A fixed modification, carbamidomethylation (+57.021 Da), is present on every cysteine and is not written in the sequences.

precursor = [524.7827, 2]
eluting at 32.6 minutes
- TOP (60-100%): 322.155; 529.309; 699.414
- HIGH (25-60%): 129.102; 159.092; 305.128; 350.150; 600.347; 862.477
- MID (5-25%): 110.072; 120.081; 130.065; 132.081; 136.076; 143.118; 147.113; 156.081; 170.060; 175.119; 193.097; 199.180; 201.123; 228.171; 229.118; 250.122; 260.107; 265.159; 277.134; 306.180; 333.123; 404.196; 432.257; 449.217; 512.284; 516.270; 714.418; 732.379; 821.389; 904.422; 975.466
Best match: WYVAPGVTR - 99%
Chemical formula: C50H73N13O12; Theoretical neutral mass: 1047.5502 Da; Mass error: +0.7 ppm; Matched intensity: 61%; Backbone bonds with an ion: 6 of 8; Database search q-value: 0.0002; Organism: Equus caballus; Order not shown by the fragments: G6-T8
Peak labels: 175.119 (y1) | 432.257 (y4) | 529.309 (y5) | 265.159 (y5++) | 600.347 (y6) | 699.414 (y7) | 862.477 (y8) | 350.150 (b2) | 449.217 (b3) | 512.284 (y5-NH3) | 322.155 (a2) | 516.270 (parent-NH3++) | 201.123 (VT internal) | 136.076 (imm(Y)) | 159.092 (imm(W))

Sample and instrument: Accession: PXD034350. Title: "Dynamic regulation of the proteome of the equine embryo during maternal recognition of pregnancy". The sample is from Equus caballus. Recorded for this sample: material: embryo (conceptus). Enzyme: trypsin. These are HCD spectra acquired on Q Exactive HF.